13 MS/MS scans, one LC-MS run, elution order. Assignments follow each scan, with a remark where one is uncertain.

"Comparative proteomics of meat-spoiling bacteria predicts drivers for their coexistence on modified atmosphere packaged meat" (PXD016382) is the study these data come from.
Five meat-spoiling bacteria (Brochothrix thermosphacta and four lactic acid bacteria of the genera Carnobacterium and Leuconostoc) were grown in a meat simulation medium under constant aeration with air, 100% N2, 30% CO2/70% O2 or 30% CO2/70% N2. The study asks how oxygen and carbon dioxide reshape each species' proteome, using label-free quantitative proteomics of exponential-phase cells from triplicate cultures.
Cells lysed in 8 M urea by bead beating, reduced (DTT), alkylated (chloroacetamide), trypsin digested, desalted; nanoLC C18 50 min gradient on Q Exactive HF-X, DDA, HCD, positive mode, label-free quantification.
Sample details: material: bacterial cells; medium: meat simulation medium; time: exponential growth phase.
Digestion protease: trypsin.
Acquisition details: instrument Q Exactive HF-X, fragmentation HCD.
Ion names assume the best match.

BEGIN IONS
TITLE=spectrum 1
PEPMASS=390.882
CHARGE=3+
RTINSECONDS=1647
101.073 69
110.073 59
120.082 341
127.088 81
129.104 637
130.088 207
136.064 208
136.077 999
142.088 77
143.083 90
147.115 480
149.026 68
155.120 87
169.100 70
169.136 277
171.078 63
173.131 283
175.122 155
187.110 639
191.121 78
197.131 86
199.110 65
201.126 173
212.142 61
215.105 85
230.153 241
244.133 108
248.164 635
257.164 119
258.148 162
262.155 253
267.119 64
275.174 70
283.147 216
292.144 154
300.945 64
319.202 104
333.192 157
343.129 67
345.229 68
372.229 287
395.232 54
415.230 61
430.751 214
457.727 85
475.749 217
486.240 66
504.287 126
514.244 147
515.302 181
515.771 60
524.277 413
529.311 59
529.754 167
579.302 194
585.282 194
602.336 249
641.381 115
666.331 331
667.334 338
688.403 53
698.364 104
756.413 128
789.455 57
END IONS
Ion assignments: 101.073 = immonium Q | 120.082 = immonium F | 129.104 = y(1)-H2O | 130.088 = y(1)-NH3 | 136.077 = immonium Y | 147.115 = y(1) | 257.164 = y(2)-H2O | 258.148 = y(2)-NH3 | 275.174 = y(2) | 283.147 = a(2) | 395.232 = y(6)²⁺ | 430.751 = y(7)²⁺ | 504.287 = y(8)²⁺ | 688.403 = y(5) | 789.455 = y(6)
Peptide: YFATK[+57.0215]EVQK
Match confidence: 50%
Lower-ranked matches: YFATKE[+57.0215]VQK 25%

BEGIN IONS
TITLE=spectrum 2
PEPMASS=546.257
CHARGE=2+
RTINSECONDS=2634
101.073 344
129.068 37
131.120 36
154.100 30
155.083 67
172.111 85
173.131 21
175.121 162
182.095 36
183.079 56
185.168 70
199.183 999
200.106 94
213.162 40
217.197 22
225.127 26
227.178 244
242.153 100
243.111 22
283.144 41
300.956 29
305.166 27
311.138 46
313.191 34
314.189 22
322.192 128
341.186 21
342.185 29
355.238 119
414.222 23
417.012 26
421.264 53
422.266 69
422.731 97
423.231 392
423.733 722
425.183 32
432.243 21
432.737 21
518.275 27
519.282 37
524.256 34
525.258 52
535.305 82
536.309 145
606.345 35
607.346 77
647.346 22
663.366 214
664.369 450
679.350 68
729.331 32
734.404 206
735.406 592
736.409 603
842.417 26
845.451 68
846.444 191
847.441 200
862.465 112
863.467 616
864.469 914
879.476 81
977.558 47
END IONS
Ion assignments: none
Peptide: none found

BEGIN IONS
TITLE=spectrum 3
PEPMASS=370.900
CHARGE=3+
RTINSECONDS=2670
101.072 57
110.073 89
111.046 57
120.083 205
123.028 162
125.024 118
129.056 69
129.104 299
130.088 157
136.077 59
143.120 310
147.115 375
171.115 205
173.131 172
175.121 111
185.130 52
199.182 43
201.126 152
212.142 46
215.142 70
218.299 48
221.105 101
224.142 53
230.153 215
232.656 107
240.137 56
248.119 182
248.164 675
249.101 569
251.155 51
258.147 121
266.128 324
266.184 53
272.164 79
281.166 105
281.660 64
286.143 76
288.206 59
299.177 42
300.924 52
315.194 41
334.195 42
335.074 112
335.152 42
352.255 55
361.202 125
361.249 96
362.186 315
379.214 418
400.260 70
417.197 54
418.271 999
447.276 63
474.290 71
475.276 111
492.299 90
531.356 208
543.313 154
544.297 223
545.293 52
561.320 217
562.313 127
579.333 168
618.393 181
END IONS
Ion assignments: 101.072 = a(1) | 110.073 = immonium H | 129.104 = y(1)-H2O | 130.088 = y(1)-NH3 | 143.120 = internal LG-CO | 147.115 = y(1) | 171.115 = internal LG | 201.126 = y(4)-NH3²⁺ | 215.142 = internal LT | 230.153 = y(2)-H2O | 240.137 = internal SLG-H2O | 248.119 = b(2)-H2O | 248.164 = y(2) | 249.101 = b(2)-NH3 | 251.155 = internal HL | 258.147 = internal SLG | 266.128 = b(2) | 266.184 = y(5)²⁺ | 272.164 = internal GLT | 281.166 = b(5)-H2O²⁺ | 281.660 = b(5)-NH3²⁺ | 361.202 = b(3)-H2O | 361.249 = y(3) | 362.186 = b(3)-NH3 | 379.214 = b(3) | 400.260 = y(4)-H2O | 418.271 = y(4) | 474.290 = b(4)-H2O | 475.276 = b(4)-NH3 | 492.299 = b(4) | 531.356 = y(5) | 561.320 = b(5)-H2O | 579.333 = b(5) | 618.393 = y(6)
Peptide: QHLLSLGLTK via the M+1 peak
Match confidence: 99%
Lower-ranked matches: -
Molecular formula: C50H88N14O14

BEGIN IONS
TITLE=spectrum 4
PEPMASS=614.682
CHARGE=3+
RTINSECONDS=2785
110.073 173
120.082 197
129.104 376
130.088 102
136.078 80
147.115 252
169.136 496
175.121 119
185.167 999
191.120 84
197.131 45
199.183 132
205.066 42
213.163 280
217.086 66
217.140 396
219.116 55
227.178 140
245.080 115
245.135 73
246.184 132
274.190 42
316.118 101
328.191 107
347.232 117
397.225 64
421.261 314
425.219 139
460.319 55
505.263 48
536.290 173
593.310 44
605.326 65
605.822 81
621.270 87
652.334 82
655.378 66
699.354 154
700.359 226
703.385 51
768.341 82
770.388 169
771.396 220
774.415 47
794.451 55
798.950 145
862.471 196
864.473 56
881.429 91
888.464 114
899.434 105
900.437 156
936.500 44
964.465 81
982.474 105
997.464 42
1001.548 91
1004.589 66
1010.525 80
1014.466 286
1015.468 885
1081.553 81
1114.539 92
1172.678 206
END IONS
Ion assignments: 110.073 = immonium H | 129.104 = y(1)-H2O | 130.088 = y(1)-NH3 | 136.078 = immonium Y | 147.115 = y(1) | 217.140 = a(2) | 245.135 = b(2) | 246.184 = y(2) | 347.232 = y(3) | 460.319 = y(4) | 655.378 = y(12)²⁺ | 798.950 = y(15)²⁺ | 864.473 = y(16)²⁺ | 1004.589 = y(9) | 1172.678 = y(11)
Peptide: LMSTVHPAPNGYIITVK via the M+1 peak
Match confidence: 99%
Lower-ranked matches: -
Molecular formula: C84H137N21O23S

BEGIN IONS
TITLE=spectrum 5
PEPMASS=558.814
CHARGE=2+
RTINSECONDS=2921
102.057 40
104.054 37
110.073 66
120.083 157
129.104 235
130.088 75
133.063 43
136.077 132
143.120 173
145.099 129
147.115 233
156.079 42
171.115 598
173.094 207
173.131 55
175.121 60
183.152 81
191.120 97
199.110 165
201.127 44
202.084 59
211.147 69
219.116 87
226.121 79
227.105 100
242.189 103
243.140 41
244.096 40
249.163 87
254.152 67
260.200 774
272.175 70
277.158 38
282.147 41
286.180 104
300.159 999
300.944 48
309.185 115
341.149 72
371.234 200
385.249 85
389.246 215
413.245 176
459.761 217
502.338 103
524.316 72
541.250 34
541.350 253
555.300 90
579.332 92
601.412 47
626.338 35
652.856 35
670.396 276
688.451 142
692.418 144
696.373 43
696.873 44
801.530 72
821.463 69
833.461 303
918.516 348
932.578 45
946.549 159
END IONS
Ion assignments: 102.057 = immonium E | 120.083 = immonium F | 171.115 = a(2) | 175.121 = y(1) | 199.110 = b(2) | 459.761 = y(8)²⁺ | 579.332 = y(5) | 692.418 = y(6) | 821.463 = y(7) | 918.516 = y(8)
Peptide: PTPELSFAVR
Match confidence: 99%
Lower-ranked matches: -
Molecular formula: C51H81N13O15

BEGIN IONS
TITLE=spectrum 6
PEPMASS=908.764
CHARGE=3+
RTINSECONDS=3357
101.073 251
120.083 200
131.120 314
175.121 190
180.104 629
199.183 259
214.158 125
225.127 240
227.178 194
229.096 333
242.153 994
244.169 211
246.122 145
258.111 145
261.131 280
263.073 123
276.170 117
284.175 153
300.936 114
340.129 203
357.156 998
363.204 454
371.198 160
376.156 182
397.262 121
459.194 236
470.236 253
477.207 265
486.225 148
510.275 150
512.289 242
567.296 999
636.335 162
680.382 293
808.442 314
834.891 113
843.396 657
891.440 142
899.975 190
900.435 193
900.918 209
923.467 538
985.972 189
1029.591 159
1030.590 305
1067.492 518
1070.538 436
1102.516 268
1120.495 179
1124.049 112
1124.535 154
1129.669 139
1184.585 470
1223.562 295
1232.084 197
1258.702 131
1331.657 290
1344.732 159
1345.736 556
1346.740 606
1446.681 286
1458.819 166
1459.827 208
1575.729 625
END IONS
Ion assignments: 101.073 = immonium Q | 120.083 = immonium F | 175.121 = y(1) | 261.131 = b(2) | 376.156 = b(3) | 459.194 = b(4)-H2O | 477.207 = b(4) | 636.335 = y(4) | 834.891 = b(15)-H2O²⁺ | 843.396 = y(14)²⁺ | 900.918 = b(16)²⁺ | 923.467 = b(8) | 985.972 = y(17)²⁺ | 1067.492 = y(18)²⁺ | 1124.049 = y(19)²⁺ | 1223.562 = y(10) | 1232.084 = y(21)²⁺
Peptide: IM[+15.9949]DTIYAVDPDHLGENATDFWQR via the M+1 peak
Match confidence: 99%
Lower-ranked matches: -
Molecular formula: C120H175N31O40S

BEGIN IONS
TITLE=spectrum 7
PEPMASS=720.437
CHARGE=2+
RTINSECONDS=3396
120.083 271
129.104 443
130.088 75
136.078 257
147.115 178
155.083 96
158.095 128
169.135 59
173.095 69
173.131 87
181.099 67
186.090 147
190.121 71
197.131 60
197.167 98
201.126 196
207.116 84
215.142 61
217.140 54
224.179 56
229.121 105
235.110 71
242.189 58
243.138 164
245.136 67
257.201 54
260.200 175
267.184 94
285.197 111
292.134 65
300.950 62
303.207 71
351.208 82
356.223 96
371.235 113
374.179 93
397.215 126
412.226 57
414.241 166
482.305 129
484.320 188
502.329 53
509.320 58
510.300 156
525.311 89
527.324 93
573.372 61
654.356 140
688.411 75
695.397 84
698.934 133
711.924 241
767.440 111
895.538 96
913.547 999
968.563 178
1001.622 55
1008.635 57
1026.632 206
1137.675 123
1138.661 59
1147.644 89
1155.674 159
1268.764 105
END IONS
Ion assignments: 129.104 = y(1)-H2O | 130.088 = y(1)-NH3 | 147.115 = y(1) | 215.142 = internal LE-CO | 242.189 = y(2)-H2O | 243.138 = internal LE | 257.201 = a(2) | 260.200 = y(2) | 267.184 = b(2)-H2O | 285.197 = b(2) | 356.223 = internal LEL | 371.235 = y(3)-H2O | 397.215 = b(3)-NH3 | 412.226 = internal PSGVA | 414.241 = b(3) | 484.320 = y(4)-H2O | 502.329 = y(4) | 509.320 = b(4)-H2O | 510.300 = b(4)-NH3 | 525.311 = internal PSGVAI | 527.324 = b(4) | 573.372 = y(5) | 711.924 = precursor-NH3²⁺ | 895.538 = y(9)-H2O | 913.547 = y(9) | 1026.632 = y(10) | 1137.675 = y(11)-H2O | 1138.661 = y(11)-NH3 | 1155.674 = y(11) | 1268.764 = y(12)
Peptide: [+43.0058]-KLELPSGVAIEIK
Match confidence: 90%
Lower-ranked matches: -
Molecular formula: C65H114N16O20; From protein: Small ribosomal subunit protein uS10 (rpsJ, A0AB35G0E5); Species: Leuconostoc gelidum

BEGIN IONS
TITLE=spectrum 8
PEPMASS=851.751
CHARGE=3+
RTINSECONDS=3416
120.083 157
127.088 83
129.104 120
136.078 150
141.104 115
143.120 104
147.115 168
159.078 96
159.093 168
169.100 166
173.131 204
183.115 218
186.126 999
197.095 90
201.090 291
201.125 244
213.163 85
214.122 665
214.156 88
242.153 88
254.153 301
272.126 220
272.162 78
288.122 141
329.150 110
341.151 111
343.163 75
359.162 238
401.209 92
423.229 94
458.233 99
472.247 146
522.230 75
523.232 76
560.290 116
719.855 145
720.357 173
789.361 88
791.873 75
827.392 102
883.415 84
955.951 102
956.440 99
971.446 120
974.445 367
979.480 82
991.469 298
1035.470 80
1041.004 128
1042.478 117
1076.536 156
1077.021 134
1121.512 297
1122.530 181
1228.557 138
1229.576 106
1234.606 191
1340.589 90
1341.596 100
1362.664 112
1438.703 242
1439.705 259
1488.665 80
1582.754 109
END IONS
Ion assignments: 120.083 = immonium F | 129.104 = y(1)-H2O | 136.078 = immonium Y | 147.115 = y(1) | 173.131 = a(2) | 183.115 = b(2)-H2O | 201.125 = b(2) | 242.153 = internal AVA | 254.153 = b(3)-H2O | 272.126 = internal AEA | 272.162 = b(3) | 288.122 = internal SAE | 329.150 = internal AEQ | 359.162 = internal SAEA | 401.209 = b(4) | 423.229 = y(3) | 472.247 = b(5) | 560.290 = y(4) | 789.361 = y(6) | 791.873 = y(13)²⁺ | 827.392 = y(14)²⁺ | 955.951 = y(16)²⁺ | 956.440 = y(8)-H2O | 974.445 = y(8) | 991.469 = y(17)²⁺ | 1041.004 = y(18)²⁺ | 1121.512 = y(9) | 1234.606 = y(10) | 1362.664 = y(11) | 1582.754 = y(13)
Peptide: LSAEAVAEQAGYQLFGQNDHFEK via the M+1 peak
Match confidence: 99%
Lower-ranked matches: -
Molecular formula: C113H166N30O38; From protein: 5'(3')-deoxyribonucleotidase (C122C_0430, A0ABM9V2N8); Species: Leuconostoc gasicomitatum

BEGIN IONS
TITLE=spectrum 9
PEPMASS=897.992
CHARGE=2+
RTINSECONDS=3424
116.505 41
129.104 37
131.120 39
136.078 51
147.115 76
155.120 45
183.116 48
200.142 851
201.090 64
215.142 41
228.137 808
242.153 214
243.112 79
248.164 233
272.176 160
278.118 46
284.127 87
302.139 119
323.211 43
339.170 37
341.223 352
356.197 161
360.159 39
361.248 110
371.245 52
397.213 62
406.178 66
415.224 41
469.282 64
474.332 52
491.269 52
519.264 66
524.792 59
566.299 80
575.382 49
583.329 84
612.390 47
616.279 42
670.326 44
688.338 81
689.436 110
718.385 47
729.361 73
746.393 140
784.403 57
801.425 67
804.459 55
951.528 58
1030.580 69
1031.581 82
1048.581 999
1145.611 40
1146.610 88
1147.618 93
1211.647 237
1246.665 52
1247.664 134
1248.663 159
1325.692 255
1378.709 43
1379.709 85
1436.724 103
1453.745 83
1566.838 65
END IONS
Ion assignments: 129.104 = y(1)-H2O | 136.078 = immonium Y | 147.115 = y(1) | 200.142 = a(2) | 215.142 = internal TL | 228.137 = b(2) | 242.153 = internal LQ | 243.112 = internal QN | 248.164 = y(2) | 278.118 = internal NY | 323.211 = b(3)-H2O | 341.223 = b(3) | 356.197 = internal LQN | 360.159 = internal PFD | 361.248 = y(3) | 406.178 = internal QNY | 469.282 = b(4) | 474.332 = y(4) | 519.264 = internal LQNY | 524.792 = y(9)²⁺ | 566.299 = b(5)-NH3 | 575.382 = y(5) | 583.329 = b(5) | 688.338 = internal PFDNTL | 729.361 = b(6)-NH3 | 746.393 = b(6) | 804.459 = y(7) | 951.528 = y(8) | 1048.581 = y(9) | 1211.647 = y(10) | 1325.692 = y(11) | 1436.724 = y(12)-NH3 | 1453.745 = y(12) | 1566.838 = y(13)
Peptide: NILQNYPFDNTLITK via the M+1 peak
Match confidence: 99%
Lower-ranked matches: -
Molecular formula: C82H128N20O25; From protein: 2',3'-cyclic-nucleotide 2'-phosphodiesterase (C122C_0272, A0A9Q3XT68); Species: Leuconostoc gasicomitatum

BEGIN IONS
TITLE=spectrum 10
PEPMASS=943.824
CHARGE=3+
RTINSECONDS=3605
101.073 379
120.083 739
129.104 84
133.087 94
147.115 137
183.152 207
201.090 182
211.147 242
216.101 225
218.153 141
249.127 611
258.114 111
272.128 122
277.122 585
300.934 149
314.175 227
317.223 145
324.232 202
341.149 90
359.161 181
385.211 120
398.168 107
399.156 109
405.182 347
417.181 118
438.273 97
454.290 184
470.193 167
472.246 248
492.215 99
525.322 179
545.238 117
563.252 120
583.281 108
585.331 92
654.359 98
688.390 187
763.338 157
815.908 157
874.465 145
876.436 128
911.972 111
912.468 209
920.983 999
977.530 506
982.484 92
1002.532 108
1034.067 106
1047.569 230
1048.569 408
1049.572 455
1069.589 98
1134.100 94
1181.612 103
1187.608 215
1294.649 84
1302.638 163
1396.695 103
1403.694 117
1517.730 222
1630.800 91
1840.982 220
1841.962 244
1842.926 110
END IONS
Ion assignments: 101.073 = immonium Q | 120.083 = immonium F | 129.104 = y(1)-H2O | 147.115 = y(1) | 183.152 = internal LP-CO | 201.090 = internal AE | 211.147 = internal LP | 216.101 = internal QS | 218.153 = y(2) | 249.127 = a(2) | 272.128 = internal AEA | 277.122 = b(2) | 314.175 = internal EAI | 317.223 = y(3) | 324.232 = internal ILP | 359.161 = internal SAEA | 385.211 = internal AEAI | 405.182 = b(3) | 454.290 = y(4) | 492.215 = b(4) | 525.322 = y(5) | 545.238 = b(5)-H2O | 563.252 = b(5) | 654.359 = internal PILNTN[+0.9840] | 688.390 = y(6) | 763.338 = b(7) | 815.908 = y(14)²⁺ | 874.465 = y(7) | 911.972 = y(16)-H2O²⁺ | 912.468 = y(16)-NH3²⁺ | 920.983 = y(16)²⁺ | 977.530 = y(17)²⁺ | 1002.532 = y(8) | 1034.067 = y(18)²⁺ | 1069.589 = y(19)²⁺ | 1134.100 = y(20)²⁺ | 1187.608 = y(10) | 1302.638 = y(11) | 1403.694 = y(12) | 1517.730 = y(13) | 1630.800 = y(14)
Peptide: FEQSAEAILPILNTN[+0.9840]GQQWYAHVAK
Match confidence: 99%
Lower-ranked matches: -
Molecular formula: C129H193N33O39; From protein: UPF0637 protein C122C_1391 (C122C_1391, A0A9Q3XSE0); Species: Leuconostoc gasicomitatum

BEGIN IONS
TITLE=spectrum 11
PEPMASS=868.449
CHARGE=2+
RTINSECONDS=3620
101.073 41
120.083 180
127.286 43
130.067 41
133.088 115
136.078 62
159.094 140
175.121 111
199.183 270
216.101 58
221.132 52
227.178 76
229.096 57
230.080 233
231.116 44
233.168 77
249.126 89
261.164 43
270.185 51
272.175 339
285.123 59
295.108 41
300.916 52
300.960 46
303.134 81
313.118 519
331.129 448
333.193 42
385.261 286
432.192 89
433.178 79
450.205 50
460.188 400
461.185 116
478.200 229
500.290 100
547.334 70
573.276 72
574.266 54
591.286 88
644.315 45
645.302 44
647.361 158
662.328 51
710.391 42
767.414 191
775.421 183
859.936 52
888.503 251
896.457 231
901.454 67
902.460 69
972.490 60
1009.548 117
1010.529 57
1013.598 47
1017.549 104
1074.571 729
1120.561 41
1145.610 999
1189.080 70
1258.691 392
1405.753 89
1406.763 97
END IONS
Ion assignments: 101.073 = immonium Q | 120.083 = immonium F | 175.121 = y(1) | 221.132 = internal TF-CO | 230.080 = b(2) | 231.116 = internal TF-H2O | 233.168 = internal FI-CO | 249.126 = internal TF | 261.164 = internal FI | 272.175 = y(2) | 303.134 = a(3) | 313.118 = b(3)-H2O | 331.129 = b(3) | 385.261 = y(3) | 450.205 = a(4) | 460.188 = b(4)-H2O | 478.200 = b(4) | 500.290 = y(4) | 573.276 = b(5)-H2O | 591.286 = b(5) | 644.315 = b(6)-H2O | 645.302 = b(6)-NH3 | 647.361 = y(5) | 662.328 = b(6) | 775.421 = y(6) | 859.936 = precursor-NH3²⁺ | 888.503 = y(7) | 1017.549 = y(8) | 1074.571 = y(9) | 1145.610 = y(10) | 1258.691 = y(11)
Peptide: NN[+0.9840]TFIAGELQFDLPR
Match confidence: 55%
Lower-ranked matches: N[+0.9840]NTFIAGELQFDLPR 45%

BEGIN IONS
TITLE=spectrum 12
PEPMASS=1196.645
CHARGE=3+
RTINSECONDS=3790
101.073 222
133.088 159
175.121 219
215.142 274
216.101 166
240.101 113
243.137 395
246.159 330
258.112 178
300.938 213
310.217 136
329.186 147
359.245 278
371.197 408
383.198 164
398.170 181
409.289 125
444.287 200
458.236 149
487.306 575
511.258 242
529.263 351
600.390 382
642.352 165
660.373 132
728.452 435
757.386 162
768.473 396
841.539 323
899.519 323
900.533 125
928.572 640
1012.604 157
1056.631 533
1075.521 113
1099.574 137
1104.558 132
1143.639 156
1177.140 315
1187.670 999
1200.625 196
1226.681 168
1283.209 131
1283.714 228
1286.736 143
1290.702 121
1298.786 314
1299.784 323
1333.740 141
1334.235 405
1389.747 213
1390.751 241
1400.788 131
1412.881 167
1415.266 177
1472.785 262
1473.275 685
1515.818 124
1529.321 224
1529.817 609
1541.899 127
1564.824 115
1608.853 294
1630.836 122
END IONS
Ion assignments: 101.073 = immonium Q | 175.121 = y(1) | 215.142 = a(2) | 216.101 = internal QS | 240.101 = internal EQ-H2O | 243.137 = b(2) | 246.159 = y(2) | 258.112 = internal EQ | 329.186 = internal QSL | 359.245 = y(3) | 371.197 = b(3) | 458.236 = b(4) | 487.306 = y(4) | 511.258 = b(5)-H2O | 529.263 = b(5) | 600.390 = y(5) | 642.352 = b(6) | 728.452 = y(6) | 757.386 = b(7) | 841.539 = y(7) | 928.572 = y(8) | 1056.631 = y(9) | 1177.140 = y(20)²⁺ | 1187.670 = y(10) | 1226.681 = y(21)²⁺ | 1283.209 = y(22)²⁺ | 1283.714 = y(22)²⁺ iso1 | 1286.736 = y(11) | 1333.740 = y(23)²⁺ | 1334.235 = y(23)²⁺ iso1 | 1389.747 = b(12) | 1390.751 = b(12) iso1 | 1400.788 = y(12) | 1415.266 = y(24)²⁺ | 1472.785 = y(25)²⁺ | 1473.275 = y(25)²⁺ iso1 | 1515.818 = y(13) | 1529.321 = y(26)²⁺ | 1529.817 = y(26)²⁺ iso1 | 1564.824 = y(27)²⁺ | 1630.836 = y(14)
Peptide: IEQSALDYTIVRPNELIDDNVMQSLQIQIAR via the M+2 peak
Match confidence: 95%
Lower-ranked matches: -
Molecular formula: C155H257N43O52S; From protein: NAD(P)H-binding protein (C122C_0846, A0A9Q3XVR1); Species: Leuconostoc gasicomitatum

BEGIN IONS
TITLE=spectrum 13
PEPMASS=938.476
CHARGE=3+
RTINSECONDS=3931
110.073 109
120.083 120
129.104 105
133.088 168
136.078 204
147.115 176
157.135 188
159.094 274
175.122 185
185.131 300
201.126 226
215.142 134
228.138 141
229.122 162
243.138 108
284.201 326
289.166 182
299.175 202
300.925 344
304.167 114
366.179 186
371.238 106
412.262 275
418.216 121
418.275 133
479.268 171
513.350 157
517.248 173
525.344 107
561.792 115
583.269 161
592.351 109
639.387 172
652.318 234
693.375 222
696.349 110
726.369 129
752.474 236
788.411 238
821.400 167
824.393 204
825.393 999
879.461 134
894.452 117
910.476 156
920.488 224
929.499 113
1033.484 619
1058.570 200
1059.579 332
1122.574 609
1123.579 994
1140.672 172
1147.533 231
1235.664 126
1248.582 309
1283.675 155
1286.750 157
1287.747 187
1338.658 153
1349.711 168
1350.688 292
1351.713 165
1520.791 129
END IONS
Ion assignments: 120.083 = immonium F | 136.078 = immonium Y | 175.122 = y(1) | 304.167 = y(2) | 371.238 = b(3) | 517.248 = y(9)²⁺ | 726.369 = b(12)²⁺ | 821.400 = y(7) | 1033.484 = y(9) | 1147.533 = y(10) | 1248.582 = y(11) | 1338.658 = b(11)
Peptide: KEILDIMSYMNLITNPDNNAAFER via the M+1 peak
Match confidence: 90%
Lower-ranked matches: -
Molecular formula: C122H194N32O40S2